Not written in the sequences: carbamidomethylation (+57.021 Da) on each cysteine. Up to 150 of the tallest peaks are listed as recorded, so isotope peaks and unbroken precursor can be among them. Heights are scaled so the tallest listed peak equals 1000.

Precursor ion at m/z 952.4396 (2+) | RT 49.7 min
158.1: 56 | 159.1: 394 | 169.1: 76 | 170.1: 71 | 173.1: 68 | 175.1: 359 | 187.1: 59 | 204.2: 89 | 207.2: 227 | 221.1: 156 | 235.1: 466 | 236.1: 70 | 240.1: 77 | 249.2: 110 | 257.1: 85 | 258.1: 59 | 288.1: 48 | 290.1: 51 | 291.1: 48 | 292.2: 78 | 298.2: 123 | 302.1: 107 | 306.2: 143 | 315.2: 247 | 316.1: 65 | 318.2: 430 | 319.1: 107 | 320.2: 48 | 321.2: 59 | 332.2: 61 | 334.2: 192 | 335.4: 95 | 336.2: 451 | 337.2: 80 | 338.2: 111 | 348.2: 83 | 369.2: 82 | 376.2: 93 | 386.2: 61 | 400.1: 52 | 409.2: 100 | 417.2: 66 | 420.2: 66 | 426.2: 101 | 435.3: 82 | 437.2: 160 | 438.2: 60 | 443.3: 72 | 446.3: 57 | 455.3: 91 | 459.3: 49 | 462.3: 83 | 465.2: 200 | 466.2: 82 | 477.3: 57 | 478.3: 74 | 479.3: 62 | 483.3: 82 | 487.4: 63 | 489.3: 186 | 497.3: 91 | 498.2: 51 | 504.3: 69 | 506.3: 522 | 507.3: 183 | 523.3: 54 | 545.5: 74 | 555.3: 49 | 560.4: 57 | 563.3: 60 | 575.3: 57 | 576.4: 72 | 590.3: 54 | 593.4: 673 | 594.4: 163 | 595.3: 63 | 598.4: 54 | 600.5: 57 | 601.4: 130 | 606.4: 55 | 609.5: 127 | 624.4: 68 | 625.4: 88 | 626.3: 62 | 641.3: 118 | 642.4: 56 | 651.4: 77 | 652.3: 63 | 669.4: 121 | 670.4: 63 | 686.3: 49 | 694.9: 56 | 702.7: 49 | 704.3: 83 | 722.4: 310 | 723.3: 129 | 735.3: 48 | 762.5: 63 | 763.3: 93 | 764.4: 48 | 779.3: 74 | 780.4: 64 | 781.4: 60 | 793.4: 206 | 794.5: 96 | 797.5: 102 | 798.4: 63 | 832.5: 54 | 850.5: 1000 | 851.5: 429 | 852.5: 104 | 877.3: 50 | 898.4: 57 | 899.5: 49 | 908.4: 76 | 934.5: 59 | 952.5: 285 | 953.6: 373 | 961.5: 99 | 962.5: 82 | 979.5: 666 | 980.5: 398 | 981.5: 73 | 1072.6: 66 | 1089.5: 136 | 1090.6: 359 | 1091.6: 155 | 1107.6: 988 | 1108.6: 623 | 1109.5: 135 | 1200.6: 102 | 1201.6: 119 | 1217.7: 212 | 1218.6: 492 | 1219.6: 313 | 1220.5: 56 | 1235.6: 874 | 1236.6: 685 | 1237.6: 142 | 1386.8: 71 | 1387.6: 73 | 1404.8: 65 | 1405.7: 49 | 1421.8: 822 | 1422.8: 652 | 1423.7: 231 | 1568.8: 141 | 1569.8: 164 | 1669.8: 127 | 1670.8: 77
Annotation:
175.1 y1
338.2 y2
409.2 y3
506.3 y4
593.4 y5
722.4 y6
793.4 y7
850.5 y8
979.5 y9
1107.6 y10
1235.6 y11
1421.8 y12
1568.8 y13
1669.8 y14
235.1 b2
336.2 b3
483.3 b4
669.4 b5
797.5 b6
158.1 y1-17
321.2 y2-17
489.3 y4-17
575.3 y5-18
576.4 y5-17
704.3 y6-18
832.5 y8-18
961.5 y9-18
1089.5 y10-18
1090.6 y10-17
1218.6 y11-17
318.2 b3-18
465.2 b4-18
651.4 b5-18
779.3 b6-18
908.4 b7-17
207.2 a2
455.3 a4
641.3 a5
159.1 imm(W)
466.2 b4-18 iso1
507.3 y4 iso1
594.4 y5 iso1
670.4 b5 iso1
723.3 y6 iso1
794.5 y7 iso1
798.4 b6 iso1
851.5 y8 iso1
980.5 y9 iso1
1091.6 y10-17 iso1
1108.6 y10 iso1
1219.6 y11-17 iso1
1236.6 y11 iso1
1422.8 y12 iso1
1569.8 y13 iso1
1670.8 y14 iso1
Peptide candidates:
#1 YATFWQQEGAESPAYR: 0.99
Mods: none
Theoretical neutral mass: 1902.8537 Da
Precursor error: +5.8 ppm
Explained intensity: 66%
Backbone bonds with an ion: 14 of 15
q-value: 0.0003
Protein: Uncharacterized protein (Tb09.160.0470, Q38FZ3)
Location: 708-723
Measured neutral mass: 1902.865 Da
Residues whose order the peaks leave open: Y1-A2

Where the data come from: Sample: Trypanosoma brucei. Experimental condition: strain: procyclic form 29-13; material: mitochondrial extract; extract: streptavidin pulldown of biotinylated proteins; genotype: RESC6-TurboID, RESC14 RNAi. For digestion, trypsin was used. Precursors were fragmented using HCD; instrument: Orbitrap Fusion Lumos. MS2 resolution: low (0.5 m/z tolerance).